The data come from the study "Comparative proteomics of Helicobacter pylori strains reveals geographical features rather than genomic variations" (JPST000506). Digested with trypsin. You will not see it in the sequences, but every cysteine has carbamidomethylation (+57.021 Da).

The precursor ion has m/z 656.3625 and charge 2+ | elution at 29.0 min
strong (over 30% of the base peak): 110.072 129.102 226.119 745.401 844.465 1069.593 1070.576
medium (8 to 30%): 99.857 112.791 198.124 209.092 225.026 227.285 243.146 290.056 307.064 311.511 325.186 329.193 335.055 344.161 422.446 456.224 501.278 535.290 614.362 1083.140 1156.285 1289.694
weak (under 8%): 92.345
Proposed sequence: KNPQVMIATPGR [0.99]
Modifications: none; Calculated monoisotopic mass: 1310.7129 Da; Precursor mass error: -1.9 ppm; Matched intensity: 46%; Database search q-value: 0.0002; Species: Helicobacter pylori; Measured neutral mass: 1310.710 Da
Annotation:
  329.193 y3+
  501.278 y5+
  614.362 y6+
  745.401 y7+
  844.465 y8+
  1069.593 y10+
  535.290 y10++
  243.146 b2+
  226.119 b2-NH3+
  325.186 internal-PQV
  456.224 internal-PQVM